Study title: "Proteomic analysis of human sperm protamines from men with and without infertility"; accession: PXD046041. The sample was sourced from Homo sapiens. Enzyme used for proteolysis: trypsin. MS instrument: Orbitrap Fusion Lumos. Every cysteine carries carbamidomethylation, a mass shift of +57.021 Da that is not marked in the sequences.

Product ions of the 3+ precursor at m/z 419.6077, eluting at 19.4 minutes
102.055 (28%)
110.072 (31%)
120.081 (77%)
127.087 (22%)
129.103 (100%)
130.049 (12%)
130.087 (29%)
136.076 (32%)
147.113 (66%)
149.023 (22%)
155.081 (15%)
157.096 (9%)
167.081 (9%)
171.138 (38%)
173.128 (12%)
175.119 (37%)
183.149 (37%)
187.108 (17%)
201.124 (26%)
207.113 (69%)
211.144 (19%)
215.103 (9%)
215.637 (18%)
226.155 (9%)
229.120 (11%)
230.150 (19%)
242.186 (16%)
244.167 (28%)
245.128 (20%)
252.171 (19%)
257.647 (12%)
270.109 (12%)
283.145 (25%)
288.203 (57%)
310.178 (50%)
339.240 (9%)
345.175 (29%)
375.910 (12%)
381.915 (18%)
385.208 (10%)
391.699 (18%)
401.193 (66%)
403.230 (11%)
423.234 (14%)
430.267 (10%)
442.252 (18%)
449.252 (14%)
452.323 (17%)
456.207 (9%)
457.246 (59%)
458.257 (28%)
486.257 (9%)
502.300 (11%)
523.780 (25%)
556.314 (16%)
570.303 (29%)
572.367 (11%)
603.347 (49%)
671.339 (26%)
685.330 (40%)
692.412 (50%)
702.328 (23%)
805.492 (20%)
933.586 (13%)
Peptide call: LPLKLPTLHPK
Probability correct: 0.99
Modifications: none
Chemical formula: C61H105N15O13
Calculated monoisotopic mass: 1255.8016 Da
Precursor mass error: -0.3 ppm
Share of listed intensity explained: 27%
Bonds covered: 7 of 10
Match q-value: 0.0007
Protein match: Protein SPMIP1 (SPMIP1, A0A1B0GUX0)
Protein's organism: Homo sapiens
Marked peaks: 110.072 [Imm-H]; 129.103 [y1-H2O]; 130.087 [y1-NH3]; 147.113 [y1]; 183.149 [a2]; 211.144 [b2]; 226.155 [y2-H2O]; 244.167 [y2]; 381.915 [y10+++]; 452.323 [b4]; 572.367 [y10++]; 692.412 [y6]; 805.492 [y7]; 933.586 [y8]